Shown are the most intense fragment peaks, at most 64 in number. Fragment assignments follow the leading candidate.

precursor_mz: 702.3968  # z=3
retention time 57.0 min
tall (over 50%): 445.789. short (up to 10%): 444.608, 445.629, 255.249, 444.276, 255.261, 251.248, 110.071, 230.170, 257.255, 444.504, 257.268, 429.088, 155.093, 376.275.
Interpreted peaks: {"y1": 376.28, "cleaved tag": 230.17}
Interpretation: [TMT6plex]-K[TMT6plex]QTPTGTDEPESK[TMT6plex] - tentative, 60%
Precursor neutral mass: 2104.169 Da

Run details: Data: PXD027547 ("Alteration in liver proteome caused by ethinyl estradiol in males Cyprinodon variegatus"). Sample: Cyprinodon variegatus. Experimental condition: run type: fraction series; material: liver; sex: male; TMT mix: 5 ethinyl estradiol 100 ng/L pools and 5 solvent control (DMSO) pools; time: 7 days exposure. Digestion of the proteins employed trypsin. The measurements were made on LTQ Orbitrap Elite.